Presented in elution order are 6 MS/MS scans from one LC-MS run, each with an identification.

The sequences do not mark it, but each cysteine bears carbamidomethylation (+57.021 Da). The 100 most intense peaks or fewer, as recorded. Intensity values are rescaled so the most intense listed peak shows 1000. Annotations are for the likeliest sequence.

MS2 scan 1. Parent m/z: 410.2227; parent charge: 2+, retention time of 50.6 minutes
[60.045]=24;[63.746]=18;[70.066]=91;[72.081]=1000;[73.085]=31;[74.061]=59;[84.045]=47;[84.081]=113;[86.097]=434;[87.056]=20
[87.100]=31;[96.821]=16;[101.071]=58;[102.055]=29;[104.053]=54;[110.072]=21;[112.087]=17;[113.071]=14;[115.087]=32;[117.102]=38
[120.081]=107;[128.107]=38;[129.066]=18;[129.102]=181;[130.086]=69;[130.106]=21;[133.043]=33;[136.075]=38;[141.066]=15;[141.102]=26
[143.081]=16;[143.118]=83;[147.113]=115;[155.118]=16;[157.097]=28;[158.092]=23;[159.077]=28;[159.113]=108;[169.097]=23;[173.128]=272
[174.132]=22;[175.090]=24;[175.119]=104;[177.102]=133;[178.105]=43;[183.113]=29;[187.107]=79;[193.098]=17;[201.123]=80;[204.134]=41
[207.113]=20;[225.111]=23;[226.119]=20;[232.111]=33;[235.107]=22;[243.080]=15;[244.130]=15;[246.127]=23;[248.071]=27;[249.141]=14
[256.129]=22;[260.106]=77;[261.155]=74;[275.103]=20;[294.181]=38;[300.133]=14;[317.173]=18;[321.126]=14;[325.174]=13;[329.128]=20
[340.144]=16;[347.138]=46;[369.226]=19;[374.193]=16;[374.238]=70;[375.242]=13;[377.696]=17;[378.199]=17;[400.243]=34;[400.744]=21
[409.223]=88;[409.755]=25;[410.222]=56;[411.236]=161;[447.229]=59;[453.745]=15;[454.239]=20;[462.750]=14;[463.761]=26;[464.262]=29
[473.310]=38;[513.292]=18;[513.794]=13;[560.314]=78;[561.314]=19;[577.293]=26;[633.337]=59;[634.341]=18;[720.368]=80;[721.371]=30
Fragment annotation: 147.11 y1 +K | 261.16 y2 +N | 374.24 y3 +L | 473.31 y4 +V | 633.34 y5 +C | 317.17 y5^2 | 720.37 y6 +S | 187.11 b2 +VS | 347.14 b3 +C | 129.10 y1-H2O | 130.09 y1-NH3 | 244.13 y2-NH3 | 169.10 b2-H2O | 329.13 b3-H2O | 159.11 a2 | 410.22 prec^2 | 232.11 int(CV-CO) | 248.07 int(SC) | 260.11 int(CV) | 60.05 Imm-S | 72.08 Imm-V | 84.08 Imm-K-NH3 | 86.10 Imm-L/I | 87.06 Imm-N | 133.04 Imm-C(cam) | 73.09 Imm-V isotope | 87.10 Imm-L/I isotope | 130.11 y1-H2O isotope | 375.24 y3 isotope | 634.34 y5 isotope | 721.37 y6 isotope
Candidate: VSCVLNK [99%]
Calculated mass: 818.4320 Da
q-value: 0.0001

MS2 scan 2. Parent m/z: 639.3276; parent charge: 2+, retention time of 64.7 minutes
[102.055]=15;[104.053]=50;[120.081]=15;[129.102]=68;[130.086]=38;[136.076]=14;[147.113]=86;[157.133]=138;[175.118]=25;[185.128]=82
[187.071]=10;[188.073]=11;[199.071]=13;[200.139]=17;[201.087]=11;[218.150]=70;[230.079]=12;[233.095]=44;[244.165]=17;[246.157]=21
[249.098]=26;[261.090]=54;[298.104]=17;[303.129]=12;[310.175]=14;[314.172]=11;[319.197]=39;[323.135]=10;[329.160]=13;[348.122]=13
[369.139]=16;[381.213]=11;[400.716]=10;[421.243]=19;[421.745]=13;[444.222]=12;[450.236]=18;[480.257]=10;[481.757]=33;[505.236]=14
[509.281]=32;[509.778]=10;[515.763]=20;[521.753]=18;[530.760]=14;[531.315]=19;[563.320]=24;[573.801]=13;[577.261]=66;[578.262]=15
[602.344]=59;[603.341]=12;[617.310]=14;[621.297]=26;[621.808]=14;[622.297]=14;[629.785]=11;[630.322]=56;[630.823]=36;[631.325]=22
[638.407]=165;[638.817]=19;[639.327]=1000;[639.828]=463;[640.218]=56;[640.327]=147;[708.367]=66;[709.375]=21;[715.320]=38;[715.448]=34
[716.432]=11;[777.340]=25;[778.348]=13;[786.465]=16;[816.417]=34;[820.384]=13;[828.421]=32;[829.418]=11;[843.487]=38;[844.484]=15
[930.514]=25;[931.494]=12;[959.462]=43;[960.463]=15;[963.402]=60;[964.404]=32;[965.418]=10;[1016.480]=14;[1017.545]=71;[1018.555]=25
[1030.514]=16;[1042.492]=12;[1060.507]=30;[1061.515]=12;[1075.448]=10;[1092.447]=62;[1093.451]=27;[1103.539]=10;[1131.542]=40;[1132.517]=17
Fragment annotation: 147.11 y1 +K | 218.15 y2 +A | 319.20 y3 +T | 450.24 y4 +M | 563.32 y5 +L | 481.76 y8^2 +RQD | 828.42 b7 | 959.46 b8 +M | 1060.51 b9 +T | 530.76 b9^2 | 1131.54 b10 +A | 129.10 y1-H2O | 130.09 y1-NH3 | 200.14 y2-H2O | 1042.49 b9-H2O | 521.75 b9-H2O^2 | 630.32 prec-H2O^2 | 639.33 prec^2 | 104.05 Imm-M | 630.82 prec-H2O^2 isotope | 631.33 prec-H2O^2 2nd isotope | 639.83 prec^2 isotope | 640.33 prec^2 2nd isotope | 829.42 b7 isotope | 960.46 b8 isotope | 1061.52 b9 isotope
Candidate: LSDRQDLMTAK [99%]
Calculated mass: 1276.6445 Da
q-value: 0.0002
Likely interfering peptide: MESSGAIAMRPK, 2+, precursor 639.32. Ions: 244.17 y2 | 261.09 b2 | 348.12 b3 | 602.34 y5 | 786.47 y7 | 843.49 y8 | 930.51 y9 | 1017.55 y10

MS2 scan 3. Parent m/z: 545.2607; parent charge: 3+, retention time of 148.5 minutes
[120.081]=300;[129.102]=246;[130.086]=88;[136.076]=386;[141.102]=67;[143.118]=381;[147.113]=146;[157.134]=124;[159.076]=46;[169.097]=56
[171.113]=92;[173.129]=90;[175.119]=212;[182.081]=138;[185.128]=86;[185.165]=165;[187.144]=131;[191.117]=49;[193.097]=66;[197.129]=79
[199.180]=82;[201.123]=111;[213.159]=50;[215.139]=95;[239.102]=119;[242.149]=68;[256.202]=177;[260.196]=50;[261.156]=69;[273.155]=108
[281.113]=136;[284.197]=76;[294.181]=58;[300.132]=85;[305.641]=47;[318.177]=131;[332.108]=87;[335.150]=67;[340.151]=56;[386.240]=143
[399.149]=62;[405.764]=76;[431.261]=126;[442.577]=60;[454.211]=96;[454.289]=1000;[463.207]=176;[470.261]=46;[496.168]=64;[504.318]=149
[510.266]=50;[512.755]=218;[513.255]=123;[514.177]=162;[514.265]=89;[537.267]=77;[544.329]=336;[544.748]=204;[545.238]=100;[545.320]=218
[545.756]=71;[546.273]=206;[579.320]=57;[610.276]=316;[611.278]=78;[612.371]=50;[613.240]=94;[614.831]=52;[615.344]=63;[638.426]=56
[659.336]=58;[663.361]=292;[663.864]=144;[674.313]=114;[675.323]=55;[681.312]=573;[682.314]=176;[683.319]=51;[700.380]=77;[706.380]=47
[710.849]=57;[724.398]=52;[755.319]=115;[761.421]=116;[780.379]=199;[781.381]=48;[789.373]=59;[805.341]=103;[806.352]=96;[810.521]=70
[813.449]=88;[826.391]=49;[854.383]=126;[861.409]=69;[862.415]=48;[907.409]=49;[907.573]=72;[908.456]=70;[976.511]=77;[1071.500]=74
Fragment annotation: 175.12 y1 +R | 335.15 y2 +C | 463.21 y3 +Q | 610.28 y4 +F | 305.64 y4^2 | 681.31 y5 +A | 780.38 y6 +V | 242.15 b3 +AGL | 755.32 b8 | 854.38 b9 +V | 826.39 a9 | 399.15 int(PDGE) | 514.18 int(PDGED) | 613.24 int(PDGEDV) | 120.08 Imm-F | 611.28 y4 isotope | 682.31 y5 isotope | 683.32 y5 2nd isotope | 781.38 y6 isotope
Candidate: AGLPDGEDVVAFQCR [99%]
Calculated mass: 1632.7566 Da
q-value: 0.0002

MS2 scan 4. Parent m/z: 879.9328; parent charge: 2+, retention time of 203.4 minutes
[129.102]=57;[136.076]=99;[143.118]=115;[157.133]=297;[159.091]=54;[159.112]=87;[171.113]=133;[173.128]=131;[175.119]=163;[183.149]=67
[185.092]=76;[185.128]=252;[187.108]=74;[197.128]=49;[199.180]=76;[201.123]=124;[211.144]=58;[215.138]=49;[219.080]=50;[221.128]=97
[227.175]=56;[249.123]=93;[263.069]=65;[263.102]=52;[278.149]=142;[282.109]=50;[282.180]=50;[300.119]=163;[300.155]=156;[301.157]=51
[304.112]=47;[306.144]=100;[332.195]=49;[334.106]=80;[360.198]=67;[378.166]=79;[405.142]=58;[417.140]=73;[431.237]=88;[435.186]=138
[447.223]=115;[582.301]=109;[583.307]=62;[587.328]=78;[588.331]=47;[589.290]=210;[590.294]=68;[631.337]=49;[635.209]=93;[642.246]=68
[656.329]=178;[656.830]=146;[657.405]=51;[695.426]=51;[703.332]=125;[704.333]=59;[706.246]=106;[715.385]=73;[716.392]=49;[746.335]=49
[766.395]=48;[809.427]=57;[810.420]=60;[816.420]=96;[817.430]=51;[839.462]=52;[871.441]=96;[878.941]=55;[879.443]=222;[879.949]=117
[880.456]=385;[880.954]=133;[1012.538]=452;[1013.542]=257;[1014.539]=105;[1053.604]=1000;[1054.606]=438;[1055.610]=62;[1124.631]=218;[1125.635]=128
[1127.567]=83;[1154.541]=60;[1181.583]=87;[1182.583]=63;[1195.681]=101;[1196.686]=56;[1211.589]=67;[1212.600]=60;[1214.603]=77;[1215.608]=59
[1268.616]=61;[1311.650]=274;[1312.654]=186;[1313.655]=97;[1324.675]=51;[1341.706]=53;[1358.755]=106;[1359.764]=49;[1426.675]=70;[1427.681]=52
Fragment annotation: 175.12 y1 +R | 360.20 y4 +AGG | 431.24 y5 +A | 657.41 y7 +LL | 1053.60 y11 | 1124.63 y12 +A | 1195.68 y13 +A | 417.14 b3 +DWD | 635.21 b5 +M(+15.99)A | 706.25 b6 +A | 300.16 int(EAV) | 334.11 int(DM(+15.99)A) | 405.14 int(DM(+15.99)AA) | 159.09 Imm-W | 301.16 int(EAV) isotope | 1054.61 y11 isotope | 1055.61 y11 2nd isotope | 1125.64 y12 isotope | 1196.69 y13 isotope
Candidate: DWDM(+15.99)AAPEAVLLAAGGR [90%]
Calculated mass: 1757.8407 Da
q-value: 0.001

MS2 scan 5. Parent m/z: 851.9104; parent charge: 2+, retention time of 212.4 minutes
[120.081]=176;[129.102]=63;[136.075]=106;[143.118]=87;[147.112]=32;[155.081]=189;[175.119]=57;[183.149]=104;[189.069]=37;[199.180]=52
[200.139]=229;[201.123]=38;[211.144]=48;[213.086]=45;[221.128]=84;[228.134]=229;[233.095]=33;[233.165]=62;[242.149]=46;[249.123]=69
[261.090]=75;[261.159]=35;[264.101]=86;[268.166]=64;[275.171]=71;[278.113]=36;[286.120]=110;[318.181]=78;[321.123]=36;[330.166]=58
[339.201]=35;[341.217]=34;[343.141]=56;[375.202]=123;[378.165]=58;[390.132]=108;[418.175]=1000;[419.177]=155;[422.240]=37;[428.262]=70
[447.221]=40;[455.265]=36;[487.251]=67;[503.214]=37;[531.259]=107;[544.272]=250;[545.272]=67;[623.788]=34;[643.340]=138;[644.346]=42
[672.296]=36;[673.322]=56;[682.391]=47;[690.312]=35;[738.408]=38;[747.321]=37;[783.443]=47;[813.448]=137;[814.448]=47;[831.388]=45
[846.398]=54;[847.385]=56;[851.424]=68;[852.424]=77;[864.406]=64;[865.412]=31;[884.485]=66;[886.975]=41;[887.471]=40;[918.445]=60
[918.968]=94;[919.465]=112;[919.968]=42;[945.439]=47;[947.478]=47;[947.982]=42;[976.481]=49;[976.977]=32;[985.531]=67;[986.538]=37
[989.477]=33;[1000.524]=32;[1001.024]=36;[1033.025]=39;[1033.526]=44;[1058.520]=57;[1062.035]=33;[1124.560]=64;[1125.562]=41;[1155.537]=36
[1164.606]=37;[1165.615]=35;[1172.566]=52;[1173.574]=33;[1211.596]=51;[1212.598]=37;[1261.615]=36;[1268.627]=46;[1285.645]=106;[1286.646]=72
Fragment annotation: 264.10 y3 +MGG | 321.12 y4 +G | 418.18 y5 +P | 531.26 y6 +L | 261.09 b2 +ME | 390.13 b3 +E | 503.21 b4 +L | 831.39 b8 | 945.44 b9 +N | 1058.52 b10 +L | 1172.57 b11 +N | 1285.65 b12 +L | 1155.54 b11-NH3 | 1268.63 b12-NH3 | 233.10 a2 | 228.13 int(GGL) | 268.17 int(LPG) | 286.12 int(PGM) | 341.22 int(LNL) | 343.14 int(PGMG) | 419.18 y5 isotope | 1173.57 b11 isotope | 1286.65 b12 isotope
Candidate: MEELTGGLNLNLPGMGG [99%]
Calculated mass: 1701.8066 Da
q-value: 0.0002

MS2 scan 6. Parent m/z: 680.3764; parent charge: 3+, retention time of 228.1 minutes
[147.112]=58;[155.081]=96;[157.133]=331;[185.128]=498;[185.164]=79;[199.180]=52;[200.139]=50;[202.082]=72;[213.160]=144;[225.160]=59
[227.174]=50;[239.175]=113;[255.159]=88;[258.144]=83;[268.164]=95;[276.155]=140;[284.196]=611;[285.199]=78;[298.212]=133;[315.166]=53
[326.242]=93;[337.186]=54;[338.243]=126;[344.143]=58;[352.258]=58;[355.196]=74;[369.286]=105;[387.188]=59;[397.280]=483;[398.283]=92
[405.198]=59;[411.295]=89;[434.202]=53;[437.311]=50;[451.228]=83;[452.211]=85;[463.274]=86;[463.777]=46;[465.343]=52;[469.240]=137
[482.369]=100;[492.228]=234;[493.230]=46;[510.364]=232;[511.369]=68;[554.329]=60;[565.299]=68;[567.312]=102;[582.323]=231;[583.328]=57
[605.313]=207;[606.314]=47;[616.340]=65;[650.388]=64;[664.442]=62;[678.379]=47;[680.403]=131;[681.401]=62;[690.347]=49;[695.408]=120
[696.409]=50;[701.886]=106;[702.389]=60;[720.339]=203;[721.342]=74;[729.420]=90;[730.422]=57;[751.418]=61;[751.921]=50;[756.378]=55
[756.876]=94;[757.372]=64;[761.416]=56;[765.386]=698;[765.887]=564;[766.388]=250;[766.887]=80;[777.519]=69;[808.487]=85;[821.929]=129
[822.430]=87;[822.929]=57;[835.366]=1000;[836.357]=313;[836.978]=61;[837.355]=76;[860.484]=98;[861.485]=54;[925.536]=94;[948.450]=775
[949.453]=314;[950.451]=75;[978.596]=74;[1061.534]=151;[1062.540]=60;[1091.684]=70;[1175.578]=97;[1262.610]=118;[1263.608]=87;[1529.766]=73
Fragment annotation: 147.11 y1 +K | 276.16 y2 +E | 405.20 y3 +E | 492.23 y4 +S | 605.31 y5 +I | 720.34 y6 +D | 835.37 y7 +D | 948.45 y8 +I | 1061.53 y9 +L | 1175.58 y10 +N | 1262.61 y11 +S | 1529.77 y14 +PGL | 765.39 y14^2 | 821.93 y15^2 +L | 185.13 b2 +AL | 284.20 b3 +V | 397.28 b4 +L | 510.36 b5 +L | 664.44 b7 +PG | 777.52 b8 +L | 978.60 b10 +SN | 1091.68 b11 +L | 258.14 y2-H2O | 387.19 y3-H2O | 756.38 y14-H2O^2 | 756.88 y14-NH3^2 | 157.13 a2 | 369.29 a4 | 482.37 a5 | 155.08 int(PG) | 185.16 int(LV-CO) | 199.18 int(LL-CO) | 202.08 int(SN) | 213.16 int(LV) | 227.17 int(LL) | 268.16 int(LPG) | 315.17 int(LSN) | 326.24 int(LVL) | 344.14 int(IDD) | 355.20 int(PGLS) | 469.24 int(PGLSN) | 582.32 int(PGLSNL) | 285.20 b3 isotope | 398.28 b4 isotope | 493.23 y4 isotope | 511.37 b5 isotope | 583.33 int(PGLSNL) isotope | 606.31 y5 isotope | 721.34 y6 isotope | 757.37 y14-NH3^2 isotope | 765.89 y14^2 isotope | 766.39 y14^2 2nd isotope | 766.89 y14^2 3rd isotope | 822.43 y15^2 isotope | 822.93 y15^2 2nd isotope | 949.45 y8 isotope | 950.45 y8 2nd isotope | 1062.54 y9 isotope | 1263.61 y11 isotope
Candidate: ALVLLPGLSNLIDDISEEK [90%]
Calculated mass: 2038.1198 Da
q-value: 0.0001

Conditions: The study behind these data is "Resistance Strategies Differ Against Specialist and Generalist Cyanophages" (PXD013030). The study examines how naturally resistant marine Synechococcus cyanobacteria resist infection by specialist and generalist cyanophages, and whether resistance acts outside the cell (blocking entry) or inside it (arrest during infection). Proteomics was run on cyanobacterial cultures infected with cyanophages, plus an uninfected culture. The sample: organism: Synechococcus; treatment: uninfected. The sample was digested using trypsin. MS2 spectra: HCD, acquired on Q Exactive.